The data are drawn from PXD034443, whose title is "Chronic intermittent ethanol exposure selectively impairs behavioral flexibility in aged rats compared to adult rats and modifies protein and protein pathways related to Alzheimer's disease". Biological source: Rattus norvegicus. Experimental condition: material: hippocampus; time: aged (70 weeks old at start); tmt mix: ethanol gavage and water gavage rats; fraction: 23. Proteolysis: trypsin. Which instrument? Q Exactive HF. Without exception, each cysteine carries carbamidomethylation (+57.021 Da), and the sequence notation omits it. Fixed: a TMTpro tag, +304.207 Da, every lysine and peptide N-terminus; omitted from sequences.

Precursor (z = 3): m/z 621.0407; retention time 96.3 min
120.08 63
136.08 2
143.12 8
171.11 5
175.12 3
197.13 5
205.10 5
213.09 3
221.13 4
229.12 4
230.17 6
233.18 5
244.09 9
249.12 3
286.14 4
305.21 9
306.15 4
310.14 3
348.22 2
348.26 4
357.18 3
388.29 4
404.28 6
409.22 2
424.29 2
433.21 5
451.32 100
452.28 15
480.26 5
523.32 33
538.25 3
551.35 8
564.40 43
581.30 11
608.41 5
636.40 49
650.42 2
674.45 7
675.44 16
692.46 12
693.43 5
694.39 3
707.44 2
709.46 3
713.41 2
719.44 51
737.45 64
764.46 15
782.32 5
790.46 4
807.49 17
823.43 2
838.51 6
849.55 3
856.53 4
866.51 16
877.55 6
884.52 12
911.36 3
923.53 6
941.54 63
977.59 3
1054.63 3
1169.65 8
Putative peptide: FALTFGLDQLK
Est. probability: 50%
Also possible: FALTFGLDQIK 50%
I/L variants: identical fragment masses.
Fragment ions, taking the likeliest candidate: 120.08 imm F; 143.12 internal GL-CO; 171.11 internal GL; 205.10 internal FG; 221.13 internal TF-CO; 229.12 internal LD; 244.09 internal DQ; 249.12 internal TF; 286.14 internal GLD; 305.21 cleaved tag; 306.15 internal TFG; 357.18 internal LDQ; 424.29 a1; 433.21 internal FGLD; 451.32 y1; 452.28 b1; 523.32 b2; 564.40 y2; 608.41 a3; 636.40 b3; 674.45 y3-H2O; 675.44 y3-NH3; 692.46 y3; 709.46 a4; 719.44 b4-H2O; 737.45 b4; 790.46 y4-NH3; 807.49 y4; 856.53 a5; 866.51 b5-H2O; 884.52 b5; 923.53 b6-H2O; 941.54 b6; 977.59 y6; 1054.63 b7; 1169.65 b8